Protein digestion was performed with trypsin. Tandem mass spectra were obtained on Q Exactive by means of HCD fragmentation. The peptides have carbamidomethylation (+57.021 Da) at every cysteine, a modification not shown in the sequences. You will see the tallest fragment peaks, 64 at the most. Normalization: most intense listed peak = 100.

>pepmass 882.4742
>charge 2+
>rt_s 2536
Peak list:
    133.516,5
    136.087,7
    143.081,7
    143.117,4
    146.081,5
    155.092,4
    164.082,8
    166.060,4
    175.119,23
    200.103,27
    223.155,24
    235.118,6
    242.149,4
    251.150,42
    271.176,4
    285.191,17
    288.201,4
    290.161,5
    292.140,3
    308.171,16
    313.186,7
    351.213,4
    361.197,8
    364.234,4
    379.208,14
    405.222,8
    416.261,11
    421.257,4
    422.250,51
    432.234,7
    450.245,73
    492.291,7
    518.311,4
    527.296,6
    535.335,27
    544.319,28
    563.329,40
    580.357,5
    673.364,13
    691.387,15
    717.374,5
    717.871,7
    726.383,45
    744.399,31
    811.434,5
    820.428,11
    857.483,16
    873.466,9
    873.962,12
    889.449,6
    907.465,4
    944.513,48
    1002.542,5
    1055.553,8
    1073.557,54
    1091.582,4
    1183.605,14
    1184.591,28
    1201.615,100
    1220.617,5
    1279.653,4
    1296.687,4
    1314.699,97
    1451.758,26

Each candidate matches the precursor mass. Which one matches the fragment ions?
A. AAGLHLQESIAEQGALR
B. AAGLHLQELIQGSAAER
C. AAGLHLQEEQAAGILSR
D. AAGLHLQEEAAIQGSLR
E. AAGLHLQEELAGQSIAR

A. Series b and y, matched ions: 24 for A, 15 for B, 15 for C, 16 for D and 15 for E.

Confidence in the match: confident, 99%
What each peak is: b(2) at 143.081, y(1) at 175.119, b(3) at 200.103, int. LH-CO at 223.155, int. LQ at 242.149, int. LH at 251.150, y(2)-NH3 at 271.176, a(4) at 285.191, y(2) at 288.201, int. GLH at 308.171, b(4) at 313.186, int. LHL at 364.234, int. HLQ at 379.208, y(4) at 416.261, int. GLHL at 421.257, a(5) at 422.250, b(5)-H2O at 432.234, b(5) at 450.245, int. LHLQ at 492.291, y(5)-NH3 at 527.296, a(6) at 535.335, y(5) at 544.319, b(6) at 563.329, y(6) at 673.364, b(7) at 691.387, y(13)-H2O^2+ at 717.374, y(13)-NH3^2+ at 717.871, y(13)^2+ at 726.383, y(7) at 744.399, y(15)^2+ at 811.434, b(8) at 820.428, y(8) at 857.483, precursor-H2O^2+ at 873.466, precursor-NH3^2+ at 873.962, b(9)-H2O at 889.449, b(9) at 907.465, y(9) at 944.513, b(10)-H2O at 1002.542, y(10)-H2O at 1055.553, y(10) at 1073.557, b(11) at 1091.582, y(11)-H2O at 1183.605, y(11)-NH3 at 1184.591, y(11) at 1201.615, b(12) at 1220.617, y(12)-H2O at 1296.687, y(12) at 1314.699, y(13) at 1451.758